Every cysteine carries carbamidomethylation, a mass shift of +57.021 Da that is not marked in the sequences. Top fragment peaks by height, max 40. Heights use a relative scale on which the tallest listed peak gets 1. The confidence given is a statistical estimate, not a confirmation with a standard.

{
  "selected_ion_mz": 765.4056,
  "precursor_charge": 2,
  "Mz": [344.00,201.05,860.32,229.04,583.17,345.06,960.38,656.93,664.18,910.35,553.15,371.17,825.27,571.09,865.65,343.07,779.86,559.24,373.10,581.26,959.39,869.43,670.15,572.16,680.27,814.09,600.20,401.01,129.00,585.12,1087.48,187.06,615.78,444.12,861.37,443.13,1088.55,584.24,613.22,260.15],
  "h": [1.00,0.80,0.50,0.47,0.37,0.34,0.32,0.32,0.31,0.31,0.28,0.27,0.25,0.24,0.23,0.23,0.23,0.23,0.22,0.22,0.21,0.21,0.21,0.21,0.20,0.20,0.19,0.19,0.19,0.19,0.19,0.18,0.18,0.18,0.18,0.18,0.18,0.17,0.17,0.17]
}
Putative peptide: DLDVQVTAEAVEIK, secure
Modified residues: none
Bonds covered: 7 of 13
Order not fixed by the main ion series: D1-L2, T7-E9, A10-E12, I13-K14
Ions assigned:
  129.00 y1-18
  201.05 a2
  229.04 b2
  260.15 y2
  344.00 b3
  371.17 y3-18 or y7-18^2+
  443.13 b4
  553.15 b5-18
  559.24 y5
  571.09 b5
  670.15 b6
  825.27 b8-17
  860.32 y8
  861.37 y8 isotope
  959.39 y9
  1087.48 y10

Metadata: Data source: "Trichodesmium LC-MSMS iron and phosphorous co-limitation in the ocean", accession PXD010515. The sample originates from Trichodesmium erythraeum IMS101. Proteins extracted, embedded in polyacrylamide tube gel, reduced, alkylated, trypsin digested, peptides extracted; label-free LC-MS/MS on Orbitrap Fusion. Sample details: strain: IMS101. Enzyme: trypsin. MS used: Orbitrap Fusion. Low-resolution MS/MS; allow 0.5 m/z on fragment masses.